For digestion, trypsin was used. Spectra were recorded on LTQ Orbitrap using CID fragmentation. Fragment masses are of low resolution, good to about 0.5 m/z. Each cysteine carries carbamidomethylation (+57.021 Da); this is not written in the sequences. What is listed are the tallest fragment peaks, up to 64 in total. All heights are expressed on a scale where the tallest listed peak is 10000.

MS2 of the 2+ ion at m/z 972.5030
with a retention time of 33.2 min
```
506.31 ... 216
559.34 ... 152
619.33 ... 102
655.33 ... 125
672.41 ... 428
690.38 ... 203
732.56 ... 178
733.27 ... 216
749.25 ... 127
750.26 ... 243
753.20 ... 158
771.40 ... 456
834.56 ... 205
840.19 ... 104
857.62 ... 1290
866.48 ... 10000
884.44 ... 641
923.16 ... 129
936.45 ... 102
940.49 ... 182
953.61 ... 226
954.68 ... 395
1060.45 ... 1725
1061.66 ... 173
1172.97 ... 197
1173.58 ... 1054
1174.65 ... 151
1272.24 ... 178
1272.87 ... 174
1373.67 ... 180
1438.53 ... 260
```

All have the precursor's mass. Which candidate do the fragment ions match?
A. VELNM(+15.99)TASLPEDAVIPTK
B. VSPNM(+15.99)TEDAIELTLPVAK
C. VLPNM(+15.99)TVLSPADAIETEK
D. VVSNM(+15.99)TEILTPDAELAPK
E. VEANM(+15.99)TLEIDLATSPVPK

C, that is, VLPNM(+15.99)TVLSPADAIETEK. Series b and y, matched ions: 1 for A, 1 for B, 13 for C, 2 for D and 1 for E.

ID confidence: very strong
What each peak is: 506.31 y4, 619.33 y5, 655.33 b6-NH3, 690.38 y6, 771.40 b7, 857.62 y16-H2O++, 866.48 b8-H2O or y16++, 884.44 b8, 953.61 b9-H2O, 1060.45 y10, 1173.58 y11, 1174.65 y11 13C